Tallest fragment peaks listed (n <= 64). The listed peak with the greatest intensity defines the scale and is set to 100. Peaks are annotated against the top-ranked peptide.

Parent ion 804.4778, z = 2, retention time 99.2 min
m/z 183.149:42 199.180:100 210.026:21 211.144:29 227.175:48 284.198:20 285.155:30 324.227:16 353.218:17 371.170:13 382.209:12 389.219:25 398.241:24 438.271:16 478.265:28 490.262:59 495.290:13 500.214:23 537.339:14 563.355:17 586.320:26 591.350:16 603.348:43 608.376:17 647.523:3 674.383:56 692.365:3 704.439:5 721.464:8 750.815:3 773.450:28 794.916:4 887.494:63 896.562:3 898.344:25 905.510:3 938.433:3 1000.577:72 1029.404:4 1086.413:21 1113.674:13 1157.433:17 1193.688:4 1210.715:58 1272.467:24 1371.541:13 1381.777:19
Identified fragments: y(9) 1000.577; y(8) 887.494; y(11) 1210.715; b(4)-NH3 478.265; b(3) 398.241; int(LIG) 284.198; b(5) 608.376; int(PLI) 324.227; b(5)-NH3 591.350; b(8)²⁺ 438.271; b(4) 495.290; y(10) 1113.674; int(GPLN) 382.209; b(6) 721.464; b(6)-NH3 704.439; y(11)-NH3 1193.688
Peptide matches:
1. (ac)-QVKPLIGPLNM(ox)VLK, 25%
2. QVK(ac)PLIGPLNM(ox)VLK, 15%
Localization is not certain.

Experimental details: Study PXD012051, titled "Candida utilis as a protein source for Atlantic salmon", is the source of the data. Sample from Salmo salar. Recorded for this sample: material: blood plasma. Enzyme used for proteolysis: trypsin. Acquired on Q Exactive.